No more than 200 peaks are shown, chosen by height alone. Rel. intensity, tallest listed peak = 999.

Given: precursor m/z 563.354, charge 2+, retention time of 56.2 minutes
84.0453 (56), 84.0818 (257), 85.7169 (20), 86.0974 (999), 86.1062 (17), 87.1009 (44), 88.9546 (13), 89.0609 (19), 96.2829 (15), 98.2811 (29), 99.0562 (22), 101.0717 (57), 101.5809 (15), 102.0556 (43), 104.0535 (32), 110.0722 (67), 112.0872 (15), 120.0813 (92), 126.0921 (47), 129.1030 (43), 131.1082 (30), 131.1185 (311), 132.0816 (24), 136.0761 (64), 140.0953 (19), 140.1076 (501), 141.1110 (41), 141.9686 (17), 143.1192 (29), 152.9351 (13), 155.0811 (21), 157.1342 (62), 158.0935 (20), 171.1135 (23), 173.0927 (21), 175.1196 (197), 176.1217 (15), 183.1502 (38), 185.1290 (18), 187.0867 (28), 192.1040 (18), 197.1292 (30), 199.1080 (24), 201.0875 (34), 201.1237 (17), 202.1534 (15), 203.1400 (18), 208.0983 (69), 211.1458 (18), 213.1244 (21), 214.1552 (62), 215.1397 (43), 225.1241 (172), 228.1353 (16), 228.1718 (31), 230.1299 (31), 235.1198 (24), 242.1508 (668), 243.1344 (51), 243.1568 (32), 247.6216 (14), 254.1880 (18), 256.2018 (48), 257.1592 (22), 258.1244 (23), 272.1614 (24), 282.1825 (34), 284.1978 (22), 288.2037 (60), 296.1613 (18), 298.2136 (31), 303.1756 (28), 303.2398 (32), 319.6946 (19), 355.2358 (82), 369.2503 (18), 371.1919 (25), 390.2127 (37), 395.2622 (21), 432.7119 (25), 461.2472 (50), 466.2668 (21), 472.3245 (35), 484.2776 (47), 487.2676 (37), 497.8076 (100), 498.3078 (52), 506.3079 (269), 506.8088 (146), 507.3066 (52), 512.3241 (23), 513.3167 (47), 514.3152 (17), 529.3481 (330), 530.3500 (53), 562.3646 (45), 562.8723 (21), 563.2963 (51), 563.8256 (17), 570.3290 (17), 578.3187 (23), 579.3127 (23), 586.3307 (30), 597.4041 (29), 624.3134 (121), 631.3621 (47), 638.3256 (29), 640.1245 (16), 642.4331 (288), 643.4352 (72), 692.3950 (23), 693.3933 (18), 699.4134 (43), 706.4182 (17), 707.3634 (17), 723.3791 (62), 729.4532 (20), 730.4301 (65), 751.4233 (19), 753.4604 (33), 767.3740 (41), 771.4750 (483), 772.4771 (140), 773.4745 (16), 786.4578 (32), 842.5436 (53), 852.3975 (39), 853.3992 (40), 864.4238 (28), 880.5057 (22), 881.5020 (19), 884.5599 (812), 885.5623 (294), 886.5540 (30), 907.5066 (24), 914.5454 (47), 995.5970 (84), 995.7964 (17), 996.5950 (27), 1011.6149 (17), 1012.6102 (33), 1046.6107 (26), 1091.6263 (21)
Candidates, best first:
1. LQIEIGK[+56.0262]LR (fairly confident)
Mods: propionylation on K7 | Elemental formula: C51H92N14O14 | Share of listed intensity explained: 56% | Bonds covered: 8 of 8 | Organism: Homo sapiens
Fragment assignments: 175.1196 is y1; 288.2037 is y2; 472.3245 is y3; 529.3481 is y4; 642.4331 is y5; 771.4750 is y6; 884.5599 is y7; 1012.6102 is y8; 242.1508 is b2; 355.2358 is b3; 484.2776 is b4; 158.0935 is y1-NH3; 512.3241 is y4-NH3; 753.4604 is y6-H2O; 995.5970 is y8-NH3; 497.8076 is y8-H2O^2+; 225.1241 is b2-NH3; 466.2668 is b4-H2O; 214.1552 is a2; 143.1192 is int IG-CO; 171.1135 is int IG; 215.1397 is int IE-CO; 243.1344 is int IE; 298.2136 is int K[+56.0262]L; 371.1919 is int QIE; 84.0453 is imm E-H2O; 86.0974 is imm L/I; 101.0717 is imm Q; 102.0556 is imm E; 112.0872 is imm R-NH3; 87.1009 is imm L/I 13C; 176.1217 is y1 13C; 243.1568 is b2 13C; 498.3078 is y8-H2O^2+ 13C; 530.3500 is y4 13C; 643.4352 is y5 13C; 772.4771 is y6 13C; 773.4745 is y6 13C2; 885.5623 is y7 13C; 996.5950 is y8-NH3 13C

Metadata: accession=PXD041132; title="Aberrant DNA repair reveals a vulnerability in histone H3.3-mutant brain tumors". The sample is from Homo sapiens. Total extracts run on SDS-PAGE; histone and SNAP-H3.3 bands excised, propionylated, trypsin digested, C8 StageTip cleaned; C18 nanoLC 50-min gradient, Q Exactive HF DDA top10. Experimental condition: strain: U2OS; material: cells (histone gel bands from total extract). The enzyme used for digestion was trypsin. These are HCD spectra acquired on Q Exactive HF.